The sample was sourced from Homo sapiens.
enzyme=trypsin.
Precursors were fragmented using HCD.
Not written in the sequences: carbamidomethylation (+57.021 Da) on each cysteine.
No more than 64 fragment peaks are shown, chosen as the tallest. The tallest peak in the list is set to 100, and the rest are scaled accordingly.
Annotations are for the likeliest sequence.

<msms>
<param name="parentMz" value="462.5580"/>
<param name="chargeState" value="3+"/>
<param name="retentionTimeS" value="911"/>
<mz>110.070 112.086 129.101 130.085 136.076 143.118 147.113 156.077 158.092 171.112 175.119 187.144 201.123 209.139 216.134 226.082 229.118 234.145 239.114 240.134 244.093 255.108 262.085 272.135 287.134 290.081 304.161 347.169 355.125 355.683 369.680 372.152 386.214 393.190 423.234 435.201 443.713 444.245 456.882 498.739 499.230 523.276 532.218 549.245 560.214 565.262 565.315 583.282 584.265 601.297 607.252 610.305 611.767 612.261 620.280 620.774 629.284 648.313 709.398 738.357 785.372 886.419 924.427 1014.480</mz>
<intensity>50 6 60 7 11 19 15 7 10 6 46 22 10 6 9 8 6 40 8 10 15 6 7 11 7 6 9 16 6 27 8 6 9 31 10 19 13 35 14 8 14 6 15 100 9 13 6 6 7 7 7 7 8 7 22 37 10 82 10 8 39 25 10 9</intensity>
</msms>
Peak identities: 110.070 imm H | 112.086 imm R-17 | 158.092 y1-17 | 175.119 y1 | 239.114 int TH | 240.134 b2-17 | 244.093 int QD | 287.134 y2-17 | 304.161 y2 | 369.680 b6^2+ | 372.152 int QDQ | 393.190 y6^2+ | 435.201 y3 | 443.713 y7^2+ | 456.882 precursor-17^3+ | 498.739 y8-18^2+ | 499.230 y8-17^2+ | 532.218 y4-17 | 549.245 y4 | 565.262 y9^2+ | 583.282 b5-18 | 584.265 b5-17 | 601.297 b5 | 620.280 y10-18^2+ | 620.774 y10-17^2+ | 629.284 y10^2+ | 648.313 y5 | 738.357 b6 | 785.372 y6 | 886.419 y7 | 1014.480 y8
Best match: KQDQTHVNMER (0.99)
Formula: C55H92N20O20S
Precursor mass error: +0.3 ppm
Matched intensity: 61%
Bond coverage: 10 of 10
From protein: Nuclear RNA export factor 3 (NXF3, Q9H4D5)
Position in protein: 82-92
Species: Homo sapiens
Stretches of unproven order: none